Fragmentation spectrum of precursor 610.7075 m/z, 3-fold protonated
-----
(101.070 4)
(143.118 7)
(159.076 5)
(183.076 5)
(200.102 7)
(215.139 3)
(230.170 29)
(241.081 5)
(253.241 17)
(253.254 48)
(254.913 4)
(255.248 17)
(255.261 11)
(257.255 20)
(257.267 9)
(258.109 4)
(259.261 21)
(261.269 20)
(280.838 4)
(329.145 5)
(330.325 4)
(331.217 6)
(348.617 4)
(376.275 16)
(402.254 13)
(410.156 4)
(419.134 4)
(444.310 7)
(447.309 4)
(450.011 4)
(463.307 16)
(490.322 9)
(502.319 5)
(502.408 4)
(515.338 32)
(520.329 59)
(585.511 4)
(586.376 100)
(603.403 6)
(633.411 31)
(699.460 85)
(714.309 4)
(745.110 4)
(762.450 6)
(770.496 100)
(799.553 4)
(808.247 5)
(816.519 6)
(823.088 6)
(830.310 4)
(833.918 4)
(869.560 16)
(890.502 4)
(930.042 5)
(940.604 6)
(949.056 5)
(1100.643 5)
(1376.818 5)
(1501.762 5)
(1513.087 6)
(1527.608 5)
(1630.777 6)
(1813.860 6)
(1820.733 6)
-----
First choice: (tmt)-TAIALAVAQELGSK(tmt)
Conf.: almost certain
Modified residues: a TMT 6/10/11-plex tag on the N-terminus and a TMT 6/10/11-plex tag on K14 | Chemical formula: C76[13C]8H146N18[15N]2O24 | Monoisotopic mass: 1829.1028 Da | Precursor mass error: -1.2 ppm | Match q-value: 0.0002 | Protein: RuvB-like helicase (MGAL_10B093938, A0A8B6CPS6) | Organism: Mytilus galloprovincialis | Neutral mass: 1829.101 Da
Ions assigned:
y1	376.275
y2	463.307
y3	520.329
y4	633.411
y5	762.450
b1	331.217
b2	402.254
b3	515.338
b4	586.376
b5	699.460
b6	770.496
b7	869.560
b8	940.604
y3-H2O	502.319
internal AQ	200.102
internal QE	258.109
internal AQE	329.145
Q immonium	101.070
tag ion	230.170

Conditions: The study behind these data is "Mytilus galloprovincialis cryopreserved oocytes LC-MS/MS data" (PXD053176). Organism of origin: Mytilus galloprovincialis. Sample details: material: oocytes; multiplexed conditions: seawater control, DMSO 1.5 M, ethylene glycol 1.5 M, each cryoprotectant with flash freezing or monitored slow freezing; fraction: 7. The digestion used trypsin. These spectra were measured on LTQ Orbitrap Elite.